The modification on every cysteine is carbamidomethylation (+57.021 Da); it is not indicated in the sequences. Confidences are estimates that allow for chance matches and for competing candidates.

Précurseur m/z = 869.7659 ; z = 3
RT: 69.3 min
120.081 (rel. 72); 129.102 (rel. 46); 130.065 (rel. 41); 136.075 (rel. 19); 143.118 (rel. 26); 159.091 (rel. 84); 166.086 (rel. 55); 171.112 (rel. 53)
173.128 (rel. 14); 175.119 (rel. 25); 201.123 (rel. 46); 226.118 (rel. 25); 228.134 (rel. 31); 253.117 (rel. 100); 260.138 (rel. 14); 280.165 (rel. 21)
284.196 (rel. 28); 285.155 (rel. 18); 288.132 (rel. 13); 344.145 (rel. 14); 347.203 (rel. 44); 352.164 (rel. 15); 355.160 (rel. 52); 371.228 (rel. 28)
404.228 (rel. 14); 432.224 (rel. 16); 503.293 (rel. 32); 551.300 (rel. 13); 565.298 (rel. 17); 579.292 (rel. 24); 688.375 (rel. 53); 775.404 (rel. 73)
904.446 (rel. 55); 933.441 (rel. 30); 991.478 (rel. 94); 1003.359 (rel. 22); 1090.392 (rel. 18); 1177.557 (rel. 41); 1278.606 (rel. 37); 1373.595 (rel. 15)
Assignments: 175.119 y1 +R, 347.203 y3 +TA, 503.293 y5 +GV, 688.375 y7 +GQ, 775.404 y8 +S, 904.446 y9 +E, 991.478 y10 +S, 1177.557 y11 +W, 1278.606 y12 +T, 228.134 b2 +VQ, 285.155 b3 +G, 432.224 b4 +F, 579.292 b5 +F, 933.441 b8 +PQE, 404.228 a4, 551.300 a5, 173.128 int LS-CO, 201.123 int LS, 226.118 int PQ, 260.138 int TW-CO, 288.132 int TW, 352.164 int GFF, 355.160 int PQE, 565.298 int PQEPL, 120.081 immonium F, 159.091 immonium W
ID: VQGFFPQEPLSVTWSESGQGVTAR
Estimated probability: 99%
PTMs: none
Molecular formula: C117H175N31O37
Theoretical neutral mass: 2606.2765 Da
Intensity explained: 66%
Protein match: Immunoglobulin heavy constant alpha 1 (IGHA1, P01876)
Observed mass: 2606.276 Da
Residues whose order the peaks leave open: V1-Q2, P6-E8, P9-V12, G18-Q19, G20-V21, T22-A23

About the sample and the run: This one is from Homo sapiens. Dissociation method: HCD.